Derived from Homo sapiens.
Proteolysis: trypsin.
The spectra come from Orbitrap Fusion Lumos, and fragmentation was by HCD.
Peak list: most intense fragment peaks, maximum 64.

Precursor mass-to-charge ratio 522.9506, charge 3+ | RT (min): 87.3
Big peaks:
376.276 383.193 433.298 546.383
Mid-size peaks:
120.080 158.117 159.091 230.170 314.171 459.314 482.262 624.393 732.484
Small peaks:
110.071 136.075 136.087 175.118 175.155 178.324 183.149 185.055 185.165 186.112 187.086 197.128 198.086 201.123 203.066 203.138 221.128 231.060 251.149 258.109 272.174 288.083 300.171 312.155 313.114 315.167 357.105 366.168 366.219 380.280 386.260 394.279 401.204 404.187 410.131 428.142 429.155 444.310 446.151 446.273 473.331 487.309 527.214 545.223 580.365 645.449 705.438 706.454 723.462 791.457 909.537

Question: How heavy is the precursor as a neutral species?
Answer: 1565.830 Da, the result of (m/z minus 1.00728) times 3.

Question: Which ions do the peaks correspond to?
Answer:
376.276: y1
624.393: y3
723.462: y4
909.537: y5
231.060: b2
288.083: b3
446.151: b5
545.223: b6
446.273: y5-18^2
357.105: b4-18
428.142: b5-18
527.214: b6-18
203.066: a2
315.167: int GSAV
120.080: F immonium
159.091: W immonium
230.170: tag ion

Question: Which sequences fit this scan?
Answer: DDGSAVIWVTFK[TMT6plex]
Estimated confidence: 99%
Other candidates: none in contention

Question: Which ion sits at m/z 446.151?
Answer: The m/z 446.151 peak is b5, meaning the first 5 residues (DDGSA), charge 1+.

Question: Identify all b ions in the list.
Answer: b2, b3, b5 and b6.

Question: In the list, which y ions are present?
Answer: y1, y3, y4 and y5.